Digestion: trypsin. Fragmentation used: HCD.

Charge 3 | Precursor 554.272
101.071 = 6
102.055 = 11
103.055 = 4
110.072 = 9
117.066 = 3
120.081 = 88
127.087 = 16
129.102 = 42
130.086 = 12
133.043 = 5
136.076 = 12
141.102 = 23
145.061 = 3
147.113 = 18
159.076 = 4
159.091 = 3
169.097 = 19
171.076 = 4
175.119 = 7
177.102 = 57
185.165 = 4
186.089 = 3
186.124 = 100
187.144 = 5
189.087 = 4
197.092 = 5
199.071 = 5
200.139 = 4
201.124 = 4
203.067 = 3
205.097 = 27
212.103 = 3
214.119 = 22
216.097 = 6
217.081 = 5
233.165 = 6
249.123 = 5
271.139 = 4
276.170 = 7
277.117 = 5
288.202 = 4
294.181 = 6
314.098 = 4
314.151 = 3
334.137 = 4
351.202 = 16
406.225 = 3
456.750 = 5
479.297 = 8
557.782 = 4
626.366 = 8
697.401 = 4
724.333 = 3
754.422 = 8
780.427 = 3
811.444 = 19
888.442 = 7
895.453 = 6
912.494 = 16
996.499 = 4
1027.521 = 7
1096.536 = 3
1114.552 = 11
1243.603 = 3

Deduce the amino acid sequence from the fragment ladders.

Precursor m/z 554.272, charge 3+, neutral mass 1659.794 Da.

Series: y; read from: C-terminus; start: water plus a proton (19.018):
y1 147.113: +128.095 = K
y2 294.181: +147.068 = F
y3 351.202: +57.021 = G
y4 479.297: +128.095 = K
y5 626.366: +147.069 = F
y6 697.401: +71.035 = A
y7 754.422: +57.021 = G
y8 811.444: +57.022 = G
y9 912.494: +101.050 = T
y10 1027.521: +115.027 = D
y11 1114.552: +87.031 = S
y12 1243.603: +129.051 = E
Going from the last y ion to the whole peptide (MH+): 417.20 = an unassigned stretch

b ladder, read from the N-terminal end, beginning with a proton (1.007):
b2 214.119: +213.112 = a mass that would fit G + R, or N + V
b3 271.139: +57.020 = G

Between the cleavages of b 271.139 and y 1243.603, by the precursor mass: 147.07 = F

So far the sequence reads [gap 213.112]GFESDTGGAFKGFK, with masses in place of the unread parts.

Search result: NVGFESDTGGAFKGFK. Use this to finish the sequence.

213.112 = NV (calculated 213.111)
The whole peptide comes to 1659.789 Da, against 1659.794 measured.

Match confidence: almost certain
Peaks accounted for: 147.113 is y1 | 294.181 is y2 | 351.202 is y3 | 479.297 is y4 | 626.366 is y5 | 697.401 is y6 | 754.422 is y7 | 811.444 is y8 | 406.225 is y8^2 | 912.494 is y9 | 456.750 is y9^2 | 1027.521 is y10 | 1114.552 is y11 | 557.782 is y11^2 | 1243.603 is y12 | 214.119 is b2 | 271.139 is b3 | 129.102 is y1-H2O | 130.086 is y1-NH3 | 276.170 is y2-H2O | 1096.536 is y11-H2O | 197.092 is b2-NH3 | 186.124 is a2 | 159.076 is int(TG) | 177.102 is int(GF-CO) | 186.089 is int(GGA) | 189.087 is int(ES-CO) | 199.071 is int(ES-H2O) | 203.067 is int(SD) | 205.097 is int(GF) | 216.097 is int(TGG) | 217.081 is int(ES) | 249.123 is int(FE-CO) | 277.117 is int(FE) | 334.137 is int(GFE) | 102.055 is immonium E | 120.081 is immonium F